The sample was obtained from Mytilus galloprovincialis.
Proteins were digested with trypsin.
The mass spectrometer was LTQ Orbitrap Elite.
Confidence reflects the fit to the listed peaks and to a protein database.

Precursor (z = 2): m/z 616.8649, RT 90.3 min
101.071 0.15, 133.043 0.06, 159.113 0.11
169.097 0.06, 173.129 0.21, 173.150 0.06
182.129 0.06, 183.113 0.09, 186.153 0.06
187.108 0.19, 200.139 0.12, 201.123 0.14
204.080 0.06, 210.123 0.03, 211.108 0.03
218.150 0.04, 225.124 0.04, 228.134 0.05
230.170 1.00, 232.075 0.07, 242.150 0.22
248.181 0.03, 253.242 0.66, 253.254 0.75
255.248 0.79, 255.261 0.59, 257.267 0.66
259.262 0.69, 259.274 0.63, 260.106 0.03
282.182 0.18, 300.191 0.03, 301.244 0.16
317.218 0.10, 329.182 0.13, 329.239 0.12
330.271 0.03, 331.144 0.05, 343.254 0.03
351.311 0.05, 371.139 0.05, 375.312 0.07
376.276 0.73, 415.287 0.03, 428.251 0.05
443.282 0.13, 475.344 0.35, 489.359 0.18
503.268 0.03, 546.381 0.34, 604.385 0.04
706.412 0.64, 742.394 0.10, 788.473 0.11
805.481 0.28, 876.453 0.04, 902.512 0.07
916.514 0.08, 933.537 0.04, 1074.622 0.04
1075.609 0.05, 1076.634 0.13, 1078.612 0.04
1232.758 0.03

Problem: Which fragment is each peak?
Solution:
| m/z | ion |
|---|---|
| 376.276 | y1 |
| 475.344 | y2 |
| 546.381 | y3 |
| 706.412 | y4 |
| 805.481 | y5 |
| 933.537 | y6 |
| 187.108 | b2 |
| 300.191 | b3 |
| 428.251 | b4 |
| 916.514 | y6-17 |
| 169.097 | b2-18 |
| 282.182 | b3-18 |
| 159.113 | a2 |
| 329.182 | int SLQ |
| 331.144 | int VC[Carbamidomethyl]A |
| 101.071 | imm(Q) |
| 133.043 | imm(C(cam)) |
| 230.170 | intact tag |

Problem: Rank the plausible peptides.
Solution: {"VSLQVC[Carbamidomethyl]AVK[TMT6plex]": "99%"}

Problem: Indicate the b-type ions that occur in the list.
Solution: b2, b3 and b4.

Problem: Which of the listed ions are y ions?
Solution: y1, y2, y3, y4, y5 and y6.